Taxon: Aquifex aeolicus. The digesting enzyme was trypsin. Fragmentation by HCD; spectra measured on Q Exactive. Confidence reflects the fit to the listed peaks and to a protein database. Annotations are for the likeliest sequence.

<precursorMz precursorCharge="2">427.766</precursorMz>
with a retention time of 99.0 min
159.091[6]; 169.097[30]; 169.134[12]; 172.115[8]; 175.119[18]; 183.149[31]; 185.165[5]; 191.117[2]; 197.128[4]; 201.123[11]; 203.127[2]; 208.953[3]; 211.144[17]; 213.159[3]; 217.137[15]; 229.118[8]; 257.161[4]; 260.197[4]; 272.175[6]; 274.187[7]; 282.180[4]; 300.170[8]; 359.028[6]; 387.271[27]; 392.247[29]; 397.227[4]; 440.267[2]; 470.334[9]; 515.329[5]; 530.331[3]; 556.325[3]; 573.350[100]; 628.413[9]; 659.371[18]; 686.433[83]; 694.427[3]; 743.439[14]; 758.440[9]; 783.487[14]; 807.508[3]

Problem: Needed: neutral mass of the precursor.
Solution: M = (m/z − 1.00728) × 2 = 853.517 Da.

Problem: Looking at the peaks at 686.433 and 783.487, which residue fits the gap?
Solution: The gap equals 97.054 and corresponds to proline (P), which has a residue mass of 97.053.

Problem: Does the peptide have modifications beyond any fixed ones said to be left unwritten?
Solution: No reportable modification.

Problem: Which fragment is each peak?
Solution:
175.119 → y1 +R
274.187 → y2 +V
387.271 → y3 +I
573.350 → y4 +W
686.433 → y5 +L
783.487 → y6 +P
392.247 → y6²⁺
169.097 → b2 +AP
282.180 → b3 +L
257.161 → y2-NH3
556.325 → y4-NH3
183.149 → int PL-CO
185.165 → int IV-CO
211.144 → int PL
213.159 → int IV
272.175 → int LW-CO
300.170 → int LW
159.091 → W immonium

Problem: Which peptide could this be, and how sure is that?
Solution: {"APLWIVR": "99%"}

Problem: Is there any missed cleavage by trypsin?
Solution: No, none.

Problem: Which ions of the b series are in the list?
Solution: b2 and b3.